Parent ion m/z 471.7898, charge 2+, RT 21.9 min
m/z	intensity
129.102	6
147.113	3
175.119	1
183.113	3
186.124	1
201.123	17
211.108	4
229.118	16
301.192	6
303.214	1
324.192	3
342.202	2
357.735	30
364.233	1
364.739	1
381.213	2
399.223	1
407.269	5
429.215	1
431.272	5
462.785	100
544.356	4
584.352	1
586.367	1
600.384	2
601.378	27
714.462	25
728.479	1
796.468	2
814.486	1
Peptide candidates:
1. EVLGLQRK | very strong, 99%
Modified residues: none | Precursor mass error: -0.8 ppm | Cleavages seen: 7 of 7 | Precursor neutral mass: 941.565 Da | Order taken from the database: none
Explained peaks:
147.113 → y1 +K
303.214 → y2 +R
431.272 → y3 +Q
544.356 → y4 +L
601.378 → y5 +G
301.192 → y5^2
714.462 → y6 +L
357.735 → y6^2
407.269 → y7^2 +V
229.118 → b2 +EV
342.202 → b3 +L
399.223 → b4 +G
796.468 → b7 +LQR
129.102 → y1-H2O
584.352 → y5-NH3
211.108 → b2-H2O
324.192 → b3-H2O
381.213 → b4-H2O
201.123 → a2
462.785 → precursor-H2O^2

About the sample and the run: The sample: run type: standard. Fragmentation used: HCD. Source: synthetic peptides.